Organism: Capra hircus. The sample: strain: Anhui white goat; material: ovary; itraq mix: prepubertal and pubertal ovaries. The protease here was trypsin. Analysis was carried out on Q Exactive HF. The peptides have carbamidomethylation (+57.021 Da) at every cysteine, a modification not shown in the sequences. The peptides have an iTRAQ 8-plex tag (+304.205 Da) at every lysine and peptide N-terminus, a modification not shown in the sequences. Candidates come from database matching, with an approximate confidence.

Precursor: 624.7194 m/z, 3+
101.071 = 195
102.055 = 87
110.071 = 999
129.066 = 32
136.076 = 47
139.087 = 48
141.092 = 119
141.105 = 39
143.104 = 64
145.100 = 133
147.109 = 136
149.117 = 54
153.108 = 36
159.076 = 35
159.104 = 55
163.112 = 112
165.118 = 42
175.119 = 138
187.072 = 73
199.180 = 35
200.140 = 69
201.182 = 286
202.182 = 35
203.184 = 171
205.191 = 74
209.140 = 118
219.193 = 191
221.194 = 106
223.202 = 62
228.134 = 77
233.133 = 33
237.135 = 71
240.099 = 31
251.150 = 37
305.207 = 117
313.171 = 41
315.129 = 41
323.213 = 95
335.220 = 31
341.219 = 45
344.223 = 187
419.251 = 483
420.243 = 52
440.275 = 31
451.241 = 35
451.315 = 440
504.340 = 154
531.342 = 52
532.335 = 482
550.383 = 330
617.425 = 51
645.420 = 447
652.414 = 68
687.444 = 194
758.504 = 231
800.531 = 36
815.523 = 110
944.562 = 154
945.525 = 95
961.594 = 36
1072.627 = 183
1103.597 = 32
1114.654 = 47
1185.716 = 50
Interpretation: NILIGEQLHVK
Est. probability: 99%
Mods: only the fixed ones
Chemical formula: C71[13C]14H146N22[15N]2O22
Calculated mass: 1871.1454 Da
Precursor mass error: -4.8 ppm
Explained intensity: 64%
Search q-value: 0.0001
Precursor neutral mass: 1871.136 Da
Peak assignments: 101.071 immonium Q | 102.055 immonium E | 110.071 immonium H | 159.076 internal GE-CO | 187.072 internal GE | 209.140 internal HV-CO | 237.135 internal HV | 251.150 internal LH | 315.129 internal GEQ | 344.223 y(3)^2+ | 419.251 b(1) | 451.315 y(1) | 504.340 a(2) | 532.335 b(2) | 550.383 y(2) | 617.425 a(3) | 645.420 b(3) | 687.444 y(3) | 758.504 b(4) | 800.531 y(4) | 815.523 b(5) | 944.562 b(6) | 1072.627 b(7) | 1114.654 y(7) | 1185.716 b(8)